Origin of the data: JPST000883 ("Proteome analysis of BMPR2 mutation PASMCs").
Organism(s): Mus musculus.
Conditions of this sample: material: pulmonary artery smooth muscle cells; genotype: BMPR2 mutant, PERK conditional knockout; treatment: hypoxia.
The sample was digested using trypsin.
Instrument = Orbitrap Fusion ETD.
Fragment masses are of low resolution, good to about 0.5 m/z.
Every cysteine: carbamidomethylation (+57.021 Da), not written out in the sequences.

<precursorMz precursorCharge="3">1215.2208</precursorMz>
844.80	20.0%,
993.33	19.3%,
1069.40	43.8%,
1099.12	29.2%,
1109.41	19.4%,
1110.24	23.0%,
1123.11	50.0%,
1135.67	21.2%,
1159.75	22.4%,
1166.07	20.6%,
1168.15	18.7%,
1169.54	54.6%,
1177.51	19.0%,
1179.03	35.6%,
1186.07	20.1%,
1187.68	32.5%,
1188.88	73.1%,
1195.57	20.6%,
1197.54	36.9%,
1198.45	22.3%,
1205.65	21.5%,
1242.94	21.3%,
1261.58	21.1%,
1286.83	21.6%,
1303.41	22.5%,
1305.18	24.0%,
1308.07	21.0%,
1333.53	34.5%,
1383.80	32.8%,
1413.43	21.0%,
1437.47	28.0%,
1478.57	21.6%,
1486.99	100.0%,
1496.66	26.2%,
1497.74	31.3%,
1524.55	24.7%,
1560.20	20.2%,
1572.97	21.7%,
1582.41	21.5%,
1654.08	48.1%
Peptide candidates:
#1 SHLGMFPQNSTSEANRDTETGTEASILGESGEYK (low, 60%)
#2 other (low, 40%)
Precursor neutral mass: 3642.641 Da
Fragment annotation: 1654.08 [y31^2+]; 1069.40 [b31^3+]; 1179.03 [y22^2+]; 1383.80 [y13]; 1560.20 [y29^2+]